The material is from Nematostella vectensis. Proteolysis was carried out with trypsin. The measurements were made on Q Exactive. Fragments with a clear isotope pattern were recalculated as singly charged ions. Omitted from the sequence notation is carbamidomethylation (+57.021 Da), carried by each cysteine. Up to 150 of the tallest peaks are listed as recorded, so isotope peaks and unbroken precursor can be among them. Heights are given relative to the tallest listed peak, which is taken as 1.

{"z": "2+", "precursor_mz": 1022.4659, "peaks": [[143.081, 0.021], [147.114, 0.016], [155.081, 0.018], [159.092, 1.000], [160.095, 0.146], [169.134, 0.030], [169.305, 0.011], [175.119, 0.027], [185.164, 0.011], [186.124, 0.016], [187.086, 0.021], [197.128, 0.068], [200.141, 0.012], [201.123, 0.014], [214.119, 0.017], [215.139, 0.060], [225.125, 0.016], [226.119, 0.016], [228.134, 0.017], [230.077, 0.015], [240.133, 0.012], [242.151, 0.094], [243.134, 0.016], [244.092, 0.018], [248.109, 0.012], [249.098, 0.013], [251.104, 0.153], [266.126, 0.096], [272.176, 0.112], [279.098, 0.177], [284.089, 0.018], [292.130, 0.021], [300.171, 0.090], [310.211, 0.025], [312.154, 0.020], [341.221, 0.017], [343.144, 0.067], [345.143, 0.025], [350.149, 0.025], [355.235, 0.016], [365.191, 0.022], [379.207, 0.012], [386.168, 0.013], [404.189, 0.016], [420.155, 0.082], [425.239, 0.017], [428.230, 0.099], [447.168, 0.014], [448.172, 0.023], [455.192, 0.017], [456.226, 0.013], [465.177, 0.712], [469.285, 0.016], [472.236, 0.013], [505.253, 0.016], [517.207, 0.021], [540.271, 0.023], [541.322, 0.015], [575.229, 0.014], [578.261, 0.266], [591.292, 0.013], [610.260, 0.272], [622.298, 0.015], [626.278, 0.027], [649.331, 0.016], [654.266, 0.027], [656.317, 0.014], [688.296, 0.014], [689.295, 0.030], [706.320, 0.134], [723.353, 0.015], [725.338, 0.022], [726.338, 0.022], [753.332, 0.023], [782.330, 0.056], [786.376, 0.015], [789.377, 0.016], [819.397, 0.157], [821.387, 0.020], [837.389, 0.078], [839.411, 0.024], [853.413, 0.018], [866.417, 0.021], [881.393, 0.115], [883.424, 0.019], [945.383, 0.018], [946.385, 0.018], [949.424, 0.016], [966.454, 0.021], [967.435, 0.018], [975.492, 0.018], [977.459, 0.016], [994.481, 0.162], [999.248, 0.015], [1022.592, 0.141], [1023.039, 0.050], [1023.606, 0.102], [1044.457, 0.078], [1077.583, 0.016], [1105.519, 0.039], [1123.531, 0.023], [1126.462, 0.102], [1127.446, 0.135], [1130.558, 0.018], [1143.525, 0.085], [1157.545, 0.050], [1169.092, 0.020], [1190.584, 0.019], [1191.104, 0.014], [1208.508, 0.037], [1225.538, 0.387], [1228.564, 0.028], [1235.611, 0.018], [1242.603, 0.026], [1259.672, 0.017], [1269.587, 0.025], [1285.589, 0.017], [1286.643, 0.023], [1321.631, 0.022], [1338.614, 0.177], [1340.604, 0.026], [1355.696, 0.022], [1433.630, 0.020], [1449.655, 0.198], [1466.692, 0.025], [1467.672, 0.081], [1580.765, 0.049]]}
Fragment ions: 159.092: imm. W | 160.095: imm. W 13C | 200.141: int NL-CO | 228.134: int NL | 242.151: int LQ | 244.092: int EN | 251.104: a2 | 266.126: int HQ | 272.176: int WL-CO | 279.098: b2 | 292.130: int QY | 300.171: int WL | 341.221: int QIV | 345.143: y2 | 350.149: int YW | 355.235: int LQI | 365.191: int NLH | 379.207: int LHQ | 428.230: int WLQ | 447.168: b3-H2O | 455.192: y3-H2O | 465.177: b3 | 517.207: int CENL | 578.261: b4 | 591.292: int YWLQ | 610.260: y4 | 689.295: b5-NH3 | 706.320: b5 | 723.353: y5 | 786.376: b12(2+) | 819.397: b6 | 837.389: y6 | 883.424: y13(2+) | 1126.462: y8 | 1208.508: y9-NH3 | 1225.538: y9 | 1338.614: y10 | 1449.655: y11-NH3
Call: DYWLQIVCENLHQYY
How sure: very high
Alternative assignments: n/a
Modifications: only the fixed ones; Explained intensity: 64%; Bonds covered: 11 of 14; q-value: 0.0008; Neutral mass: 2042.917 Da; Order not fixed by the main ion series: D1-Y2, C8-E9